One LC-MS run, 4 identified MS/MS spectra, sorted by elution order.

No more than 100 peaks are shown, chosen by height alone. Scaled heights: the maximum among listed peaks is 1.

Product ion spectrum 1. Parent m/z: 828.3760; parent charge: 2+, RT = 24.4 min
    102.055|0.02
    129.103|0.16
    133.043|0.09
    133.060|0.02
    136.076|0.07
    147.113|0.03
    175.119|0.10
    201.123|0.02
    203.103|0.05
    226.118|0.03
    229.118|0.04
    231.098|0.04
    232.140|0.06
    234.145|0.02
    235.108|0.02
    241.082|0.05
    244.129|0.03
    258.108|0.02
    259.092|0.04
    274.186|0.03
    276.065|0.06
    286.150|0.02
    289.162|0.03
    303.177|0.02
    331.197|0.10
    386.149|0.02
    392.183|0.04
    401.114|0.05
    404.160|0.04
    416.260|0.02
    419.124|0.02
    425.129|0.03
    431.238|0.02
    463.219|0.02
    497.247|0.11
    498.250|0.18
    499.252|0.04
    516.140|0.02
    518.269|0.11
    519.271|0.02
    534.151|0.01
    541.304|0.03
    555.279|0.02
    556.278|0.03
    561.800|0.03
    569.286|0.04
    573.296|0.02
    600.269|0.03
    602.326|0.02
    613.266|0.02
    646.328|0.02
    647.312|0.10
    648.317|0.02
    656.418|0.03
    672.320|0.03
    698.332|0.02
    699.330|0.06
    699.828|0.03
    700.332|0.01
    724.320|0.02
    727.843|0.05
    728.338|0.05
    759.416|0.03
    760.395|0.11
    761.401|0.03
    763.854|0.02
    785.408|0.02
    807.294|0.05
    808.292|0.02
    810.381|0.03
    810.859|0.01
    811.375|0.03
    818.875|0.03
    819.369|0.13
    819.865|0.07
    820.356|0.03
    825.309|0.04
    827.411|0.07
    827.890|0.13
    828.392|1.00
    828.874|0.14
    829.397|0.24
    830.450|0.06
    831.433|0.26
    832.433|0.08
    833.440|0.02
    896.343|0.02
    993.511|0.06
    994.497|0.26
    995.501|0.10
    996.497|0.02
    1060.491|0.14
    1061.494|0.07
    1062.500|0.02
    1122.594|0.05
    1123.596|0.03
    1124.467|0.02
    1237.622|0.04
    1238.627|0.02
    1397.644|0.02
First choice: EEC[Carbamidomethyl]DKYALQ[Deamidated]SQQR
Probability correct: 90%
Elemental formula: C67H106N20O27S | Precursor mass error: +7.1 ppm | Explained intensity: 40% | From protein: 3-ketoacyl-CoA thiolase, mitochondrial (ACAA2, P42765) | Residues whose order the peaks leave open: none
Fragment assignments:
a1 102.055
immonium C(cam) 133.043
immonium Y 136.076
y1 175.119
a2 231.098
YA internal 235.108
b2-H2O 241.082
DK internal 244.129
b2 259.092
C[Carbamidomethyl]D internal 276.065
y2-NH3 286.150
y2 303.177
b3-H2O 401.114
C[Carbamidomethyl]DK internal 404.160
b3 419.124
y3 431.238
b4-H2O 516.140
y4 518.269
y4 13C 519.271
b4 534.151
y9++ 561.800
y5 647.312
y5 13C 648.317
y11++ 699.330
y11++ 13C 699.828
y11++ 13C2 700.332
y6 760.395
y6 13C 761.401
y12++ 763.854
b6-H2O 807.294
b6-H2O 13C 808.292
precursor-H2O++ 819.369
precursor-H2O++ 13C 819.865
b6 825.309
y7 831.433
y7 13C 832.433
y7 13C2 833.440
b7 896.343
y8 994.497
y8 13C 995.501
y8 13C2 996.497
y9 1122.594
y9 13C 1123.596
y10 1237.622
y10 13C 1238.627
y11 1397.644

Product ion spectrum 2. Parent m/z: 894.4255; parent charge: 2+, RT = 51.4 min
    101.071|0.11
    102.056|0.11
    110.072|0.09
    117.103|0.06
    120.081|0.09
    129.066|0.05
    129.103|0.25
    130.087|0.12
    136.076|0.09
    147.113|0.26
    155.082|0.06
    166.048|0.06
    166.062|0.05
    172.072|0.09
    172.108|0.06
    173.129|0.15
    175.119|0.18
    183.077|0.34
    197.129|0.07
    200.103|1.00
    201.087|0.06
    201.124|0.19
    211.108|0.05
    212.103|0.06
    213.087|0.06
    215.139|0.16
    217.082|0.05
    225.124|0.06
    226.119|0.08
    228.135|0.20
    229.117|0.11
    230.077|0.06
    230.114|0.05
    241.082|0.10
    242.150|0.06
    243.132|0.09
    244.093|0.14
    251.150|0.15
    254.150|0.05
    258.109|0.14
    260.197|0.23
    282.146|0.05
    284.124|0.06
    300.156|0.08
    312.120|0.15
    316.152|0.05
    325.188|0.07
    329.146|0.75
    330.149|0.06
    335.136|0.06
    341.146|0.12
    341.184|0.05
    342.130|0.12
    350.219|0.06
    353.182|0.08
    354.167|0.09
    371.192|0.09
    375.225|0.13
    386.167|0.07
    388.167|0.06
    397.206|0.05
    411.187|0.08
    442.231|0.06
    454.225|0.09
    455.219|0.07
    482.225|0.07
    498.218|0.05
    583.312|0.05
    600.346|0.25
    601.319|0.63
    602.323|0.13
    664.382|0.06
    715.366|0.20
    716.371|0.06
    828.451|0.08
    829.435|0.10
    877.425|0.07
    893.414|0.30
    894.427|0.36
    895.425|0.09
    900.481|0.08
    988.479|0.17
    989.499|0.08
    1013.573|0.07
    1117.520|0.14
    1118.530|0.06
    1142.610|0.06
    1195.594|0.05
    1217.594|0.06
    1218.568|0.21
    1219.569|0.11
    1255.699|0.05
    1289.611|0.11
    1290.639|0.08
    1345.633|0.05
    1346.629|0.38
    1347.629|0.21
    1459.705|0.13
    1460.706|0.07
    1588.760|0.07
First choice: AQELGATEC[Carbamidomethyl]LNPQ[Deamidated]DLK
Probability correct: 95%
Elemental formula: C74H122N20O29S | Precursor mass error: -2.4 ppm | Explained intensity: 68% | From protein: Alcohol dehydrogenase 6 (ADH6, P28332) | Residues whose order the peaks leave open: A1-Q2, P12-Q13
Fragment assignments:
immonium Q 101.071
immonium E 102.056
GA internal 129.066
y1-H2O 129.103
y1-NH3 130.087
y1 147.113
a2 172.108
b2-NH3 183.077
b2 200.103
DL-CO internal 201.124
NP internal 212.103
EL-CO internal 215.139
EL-H2O internal 225.124
LN internal 228.135
DL internal 229.117
GAT internal 230.114
LGA internal 242.150
EL internal 243.132
QE internal 258.109
y2 260.197
ELG-H2O internal 282.146
ELG internal 300.156
b3-NH3 312.120
LNP internal 325.188
b3 329.146
b3 13C 330.149
NPQ[Deamidated] internal 341.146
PQ[Deamidated]D internal 342.130
QEL-H2O internal 353.182
QEL internal 371.192
y3 375.225
C[Carbamidomethyl]LN internal 388.167
b4 442.231
b5-NH3 482.225
y5-H2O 583.312
y5 601.319
y5 13C 602.323
y6 715.366
y6 13C 716.371
y7 828.451
precursor++ 894.427
y8 988.479
y9 1117.520
y9 13C 1118.530
y10 1218.568
y10 13C 1219.569
y11 1289.611
y12 1346.629
y12 13C 1347.629
y13 1459.705
y13 13C 1460.706
y14 1588.760

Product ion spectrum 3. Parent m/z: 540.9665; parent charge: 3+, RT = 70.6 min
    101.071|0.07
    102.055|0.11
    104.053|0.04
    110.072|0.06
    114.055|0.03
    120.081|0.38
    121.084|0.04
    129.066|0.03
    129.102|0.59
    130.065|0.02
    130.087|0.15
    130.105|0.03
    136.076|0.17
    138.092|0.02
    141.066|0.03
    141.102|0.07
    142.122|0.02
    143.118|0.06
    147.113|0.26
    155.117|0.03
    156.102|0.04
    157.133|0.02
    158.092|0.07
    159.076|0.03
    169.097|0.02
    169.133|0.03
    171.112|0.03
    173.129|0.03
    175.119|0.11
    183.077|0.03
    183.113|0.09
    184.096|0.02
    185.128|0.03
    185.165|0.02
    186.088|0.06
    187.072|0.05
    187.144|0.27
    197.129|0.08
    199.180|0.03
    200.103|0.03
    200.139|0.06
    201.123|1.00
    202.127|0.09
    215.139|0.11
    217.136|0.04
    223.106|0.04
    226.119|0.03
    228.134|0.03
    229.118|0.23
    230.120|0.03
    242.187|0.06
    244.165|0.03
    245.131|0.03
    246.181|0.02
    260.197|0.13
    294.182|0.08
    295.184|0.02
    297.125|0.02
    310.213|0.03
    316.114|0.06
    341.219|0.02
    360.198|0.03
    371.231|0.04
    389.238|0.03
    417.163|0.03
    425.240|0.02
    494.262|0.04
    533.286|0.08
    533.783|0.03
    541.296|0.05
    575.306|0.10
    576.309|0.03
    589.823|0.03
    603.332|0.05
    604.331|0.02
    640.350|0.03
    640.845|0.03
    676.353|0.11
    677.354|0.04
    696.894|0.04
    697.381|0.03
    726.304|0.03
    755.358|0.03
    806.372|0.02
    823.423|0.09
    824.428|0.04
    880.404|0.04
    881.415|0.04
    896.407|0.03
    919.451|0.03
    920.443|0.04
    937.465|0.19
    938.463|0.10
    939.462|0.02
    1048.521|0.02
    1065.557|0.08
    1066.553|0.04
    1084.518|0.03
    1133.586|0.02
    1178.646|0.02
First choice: DLLTLKNFTGEEIK
Probability correct: 99%
Elemental formula: C73H121N17O24 | Precursor mass error: +0.4 ppm | Explained intensity: 69% | From protein: Ornithine transcarbamylase, mitochondrial (OTC, P00480) | Residues whose order the peaks leave open: D1-L2, G10-E11
Fragment assignments:
immonium E 102.055
immonium F 120.081
immonium F 13C 121.084
y1-H2O 129.102
y1-NH3 130.087
y1-H2O 13C 130.105
TG-H2O internal 141.066
y1 147.113
TG internal 159.076
GE internal 187.072
LT-CO internal 187.144
LT-H2O internal 197.129
a2 201.123
a2 13C 202.127
LT internal 215.139
b2 229.118
b2 13C 230.120
y2-H2O 242.187
y2 260.197
GEE internal 316.114
y3-H2O 371.231
y3 389.238
TGEE internal 417.163
b4-H2O 425.240
y9++ 533.286
y5 575.306
y5 13C 576.309
y10++ 589.823
y11++ 640.350
y6 676.353
y6 13C 677.354
y12++ 696.894
y7 823.423
y7 13C 824.428
y8-H2O 919.451
y8-NH3 920.443
y8 937.465
y8 13C 938.463
y8 13C2 939.462
y9-NH3 1048.521
y9 1065.557
y9 13C 1066.553
y10 1178.646

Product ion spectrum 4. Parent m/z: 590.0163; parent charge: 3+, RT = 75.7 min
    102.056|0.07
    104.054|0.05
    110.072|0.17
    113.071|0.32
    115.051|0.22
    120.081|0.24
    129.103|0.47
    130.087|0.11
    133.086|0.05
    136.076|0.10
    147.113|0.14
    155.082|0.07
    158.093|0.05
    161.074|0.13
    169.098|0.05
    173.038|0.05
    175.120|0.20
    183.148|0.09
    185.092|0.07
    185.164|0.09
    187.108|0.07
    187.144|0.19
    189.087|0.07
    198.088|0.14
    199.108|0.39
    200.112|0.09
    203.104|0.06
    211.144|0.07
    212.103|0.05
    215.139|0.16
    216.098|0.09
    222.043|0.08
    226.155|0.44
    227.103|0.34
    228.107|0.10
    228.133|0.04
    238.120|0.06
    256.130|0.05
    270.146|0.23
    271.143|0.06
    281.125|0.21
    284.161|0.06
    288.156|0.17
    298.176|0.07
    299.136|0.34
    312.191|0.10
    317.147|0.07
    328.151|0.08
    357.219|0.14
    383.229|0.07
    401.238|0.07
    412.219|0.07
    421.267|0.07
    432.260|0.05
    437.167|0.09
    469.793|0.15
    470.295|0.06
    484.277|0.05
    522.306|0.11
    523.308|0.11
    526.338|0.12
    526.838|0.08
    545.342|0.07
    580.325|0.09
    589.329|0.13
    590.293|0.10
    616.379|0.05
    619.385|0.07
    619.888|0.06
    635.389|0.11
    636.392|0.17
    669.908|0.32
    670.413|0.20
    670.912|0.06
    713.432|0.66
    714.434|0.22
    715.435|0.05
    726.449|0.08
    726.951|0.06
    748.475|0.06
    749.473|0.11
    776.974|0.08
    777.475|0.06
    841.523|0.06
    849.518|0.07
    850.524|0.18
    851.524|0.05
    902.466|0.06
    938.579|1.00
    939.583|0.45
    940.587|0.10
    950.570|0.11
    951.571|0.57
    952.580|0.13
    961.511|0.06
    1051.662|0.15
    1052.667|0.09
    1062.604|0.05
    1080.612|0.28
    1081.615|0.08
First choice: [Carbamyl]-ATTITSVLPKPALVASR
Probability correct: 99%
Elemental formula: C78H138N22O24 | Precursor mass error: +0.9 ppm | Explained intensity: 44% | From protein: Carbamoyl-phosphate synthase [ammonia], mitochondrial (CPS1, P31327) | Residues whose order the peaks leave open: S6-V7, V14-S16
Fragment assignments:
b1 115.051
y1-NH3 158.093
y1 175.120
b2-H2O 198.088
b2 216.098
TSV-H2O internal 270.146
TSV internal 288.156
b3-H2O 299.136
b3 317.147
y7++ 357.219
ITSV internal 401.238
b4-H2O 412.219
y8++ 421.267
y4 432.260
y9++ 469.793
y9++ 13C 470.295
y10++ 526.338
y10++ 13C 526.838
y5 545.342
y6 616.379
y12++ 619.385
y12++ 13C 619.888
y13++ 669.908
y13++ 13C 670.413
y13++ 13C2 670.912
y7 713.432
y7 13C 714.434
y7 13C2 715.435
y14++ 726.449
y14++ 13C 726.951
y15++ 776.974
y15++ 13C 777.475
y8 841.523
y9 938.579
y9 13C 939.583
y9 13C2 940.587
y10 1051.662
y10 13C 1052.667

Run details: The sample was taken from Homo sapiens. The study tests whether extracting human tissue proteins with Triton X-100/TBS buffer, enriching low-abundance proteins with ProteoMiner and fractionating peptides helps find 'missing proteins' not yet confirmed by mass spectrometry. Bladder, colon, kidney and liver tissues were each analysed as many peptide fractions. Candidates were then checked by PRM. Sample conditions: material: liver tissue; method: LC-MS/MS, Q Exactive HF. The digest was prepared with trypsin. Ions fragmented via HCD.